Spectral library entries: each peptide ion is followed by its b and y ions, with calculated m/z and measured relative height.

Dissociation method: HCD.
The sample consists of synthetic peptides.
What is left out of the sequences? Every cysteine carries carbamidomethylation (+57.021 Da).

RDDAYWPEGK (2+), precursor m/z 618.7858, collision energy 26
* peak 147.11 I=70 <y1>
* peak 204.13 I=509 <y2>
* peak 272.14 I=40 <b2>
* peak 333.18 I=30 <y3>
* peak 387.16 I=150 <b3>
* peak 404.17 I=30 <b6^2>
* peak 430.23 I=819 <y4>
* peak 452.70 I=20 <b7^2>
* peak 458.20 I=30 <b4>
* peak 616.31 I=120 <y5>
* peak 621.26 I=240 <b5>
* peak 807.34 I=999 <b6>
* peak 850.41 I=90 <y7>
* peak 904.39 I=20 <b7>
* peak 965.44 I=20 <y8>
* peak 1033.44 I=470 <b8>
* peak 1080.46 I=20 <y9>
* peak 1090.46 I=100 <b9>

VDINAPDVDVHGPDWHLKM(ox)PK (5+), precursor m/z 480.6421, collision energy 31
* peak 147.11 I=449 <y1>
* peak 215.10 I=622 <b2>
* peak 244.17 I=703 <y2>
* peak 328.19 I=377 <b3>
* peak 385.22 I=306 <y6^2>
* peak 391.20 I=275 <y3>
* peak 442.23 I=530 <b4>
* peak 454.56 I=347 <y11^3>
* peak 478.26 I=999 <y7^2>
* peak 487.59 I=173 <y12^3>
* peak 513.27 I=214 <b5>
* peak 519.30 I=306 <y4>
* peak 558.95 I=143 <y14^3>
* peak 584.30 I=173 <y9^2>
* peak 597.29 I=398 <y15^3>
* peak 612.81 I=887 <y10^2>
* peak 629.65 I=428 <y16^3>
* peak 632.38 I=479 <y5>
* peak 681.34 I=703 <y11^2>
* peak 725.35 I=82 <b7>
* peak 730.88 I=245 <y12^2>
* peak 769.44 I=204 <y6>
* peak 788.39 I=245 <y13^2>
* peak 895.44 I=184 <y15^2>
* peak 955.52 I=51 <y7>
* peak 1167.60 I=82 <y9>
* peak 1224.62 I=163 <y10>

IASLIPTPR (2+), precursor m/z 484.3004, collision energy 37
* peak 175.12 I=150 <y1>
* peak 185.13 I=220 <b2>
* peak 235.64 I=40 <y4^2>
* peak 272.16 I=200 <b3>
* peak 373.22 I=30 <y3>
* peak 385.24 I=50 <b4>
* peak 470.27 I=999 <y4>
* peak 583.36 I=240 <y5>
* peak 696.43 I=100 <b7>
* peak 783.47 I=450 <y7>
* peak 854.51 I=230 <y8>

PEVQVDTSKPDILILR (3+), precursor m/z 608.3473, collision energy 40
* peak 175.12 I=290 <y1>
* peak 227.10 I=999 <b2>
* peak 288.20 I=90 <y2>
* peak 326.17 I=440 <b3>
* peak 401.29 I=130 <y3>
* peak 420.27 I=50 <y7^2>
* peak 454.23 I=200 <b4>
* peak 484.32 I=20 <y8^2>
* peak 514.37 I=170 <y4>
* peak 553.30 I=40 <b5>
* peak 578.36 I=20 <y10^2>
* peak 627.46 I=370 <y5>
* peak 635.87 I=20 <y11^2>
* peak 668.33 I=40 <b6>
* peak 685.41 I=10 <y12^2>
* peak 742.48 I=130 <y6>
* peak 839.53 I=629 <y7>
* peak 967.63 I=30 <y8>
* peak 1054.66 I=50 <y9>
* peak 1155.71 I=30 <y10>
* peak 1270.74 I=40 <y11>
* peak 1369.80 I=20 <y12>

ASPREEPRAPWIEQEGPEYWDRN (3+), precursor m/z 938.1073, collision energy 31
* peak 133.06 I=37 <y1>
* peak 159.08 I=74 <b2>
* peak 289.16 I=851 <y2>
* peak 404.19 I=37 <y3>
* peak 412.23 I=74 <b4>
* peak 462.24 I=259 <b8^2>
* peak 490.22 I=74 <y7^2>
* peak 497.76 I=148 <b9^2>
* peak 541.27 I=111 <b5>
* peak 590.27 I=74 <y4>
* peak 670.32 I=999 <b6>
* peak 695.86 I=74 <b12^2>
* peak 753.33 I=222 <y5>
* peak 760.39 I=333 <b13^2>
* peak 824.42 I=74 <b14^2>
* peak 888.94 I=518 <b15^2>
* peak 917.45 I=111 <b16^2>
* peak 979.43 I=111 <y7>
* peak 1030.50 I=444 <b18^2>
* peak 1036.45 I=444 <y8>
* peak 1072.00 I=777 <y17^2>
* peak 1112.03 I=74 <b19^2>
* peak 1136.52 I=74 <y18^2>
* peak 1165.49 I=74 <y9>
* peak 1201.05 I=74 <y19^2>
* peak 1205.07 I=74 <b20^2>
* peak 1262.58 I=444 <b21^2>
* peak 1293.55 I=148 <y10>
* peak 1422.59 I=74 <y11>
* peak 1535.68 I=37 <y12>

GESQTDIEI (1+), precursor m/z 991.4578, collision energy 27
* peak 187.07 I=230 <b2>
* peak 274.10 I=100 <b3>
* peak 402.16 I=130 <b4>
* peak 503.21 I=310 <b5>
* peak 618.24 I=559 <b6>
* peak 731.32 I=999 <b7>
* peak 860.36 I=360 <b8>

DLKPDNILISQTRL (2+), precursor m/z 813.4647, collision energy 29
* peak 229.12 I=34 <b2>
* peak 288.20 I=11 <y2>
* peak 357.21 I=57 <b3>
* peak 389.25 I=23 <y3>
* peak 454.27 I=23 <b4>
* peak 517.31 I=23 <y4>
* peak 569.29 I=46 <b5>
* peak 604.34 I=195 <y5>
* peak 635.36 I=126 <y11^2>
* peak 699.41 I=402 <y12^2>
* peak 717.43 I=138 <y6>
* peak 747.92 I=11 <b13^2>
* peak 755.95 I=138 <y13^2>
* peak 796.42 I=46 <b7>
* peak 830.51 I=230 <y7>
* peak 909.50 I=23 <b8>
* peak 943.59 I=57 <y8>
* peak 1022.59 I=11 <b9>
* peak 1057.64 I=126 <y9>
* peak 1172.66 I=46 <y10>
* peak 1269.72 I=999 <y11>

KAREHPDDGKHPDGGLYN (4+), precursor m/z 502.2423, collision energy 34
* peak 133.06 I=919 <y1>
* peak 296.12 I=90 <y2>
* peak 311.67 I=130 <b5^2>
* peak 356.24 I=10 <b3>
* peak 360.20 I=20 <b6^2>
* peak 409.21 I=20 <y3>
* peak 417.71 I=100 <b7^2>
* peak 475.23 I=70 <b8^2>
* peak 485.28 I=20 <b4>
* peak 495.24 I=30 <b13^3>
* peak 533.25 I=250 <b15^3>
* peak 567.79 I=20 <b10^2>
* peak 570.95 I=999 <b16^3>
* peak 622.34 I=440 <b5>
* peak 625.30 I=190 <b17^3>
* peak 636.32 I=30 <b11^2>
* peak 742.36 I=30 <b13^2>
* peak 799.38 I=90 <b15^2>
* peak 834.42 I=40 <b7>
* peak 855.92 I=320 <b16^2>
* peak 949.45 I=60 <b8>
* peak 1134.57 I=10 <b10>

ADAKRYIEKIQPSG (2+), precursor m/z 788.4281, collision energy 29
* peak 163.07 I=140 <y2>
* peak 187.07 I=20 <b2>
* peak 260.12 I=999 <y3>
* peak 388.18 I=140 <y4>
* peak 538.30 I=130 <b9^2>
* peak 542.30 I=30 <b5>
* peak 594.84 I=160 <b10^2>
* peak 629.36 I=40 <y6>
* peak 658.87 I=799 <b11^2>
* peak 695.40 I=370 <y12^2>
* peak 705.37 I=30 <b6>
* peak 707.40 I=100 <b12^2>
* peak 750.91 I=100 <b13^2>
* peak 758.40 I=30 <y7>
* peak 818.45 I=50 <b7>
* peak 947.49 I=130 <b8>
* peak 1075.59 I=190 <b9>
* peak 1188.67 I=270 <b10>
* peak 1316.73 I=559 <b11>

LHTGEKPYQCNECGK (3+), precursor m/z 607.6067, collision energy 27
* peak 147.11 I=10 <y1>
* peak 204.13 I=20 <y2>
* peak 251.15 I=430 <b2>
* peak 352.20 I=50 <b3>
* peak 364.16 I=40 <y3>
* peak 578.23 I=60 <y9^2>
* peak 607.78 I=340 <b10^2>
* peak 642.28 I=50 <y10^2>
* peak 706.80 I=20 <y11^2>
* peak 729.33 I=20 <b12^2>
* peak 735.31 I=190 <y12^2>
* peak 767.28 I=60 <y6>
* peak 785.83 I=999 <y13^2>
* peak 809.34 I=10 <b13^2>
* peak 837.85 I=10 <b14^2>
* peak 854.36 I=30 <y14^2>
* peak 895.34 I=30 <y7>
* peak 1058.40 I=20 <y8>
* peak 1155.46 I=120 <y9>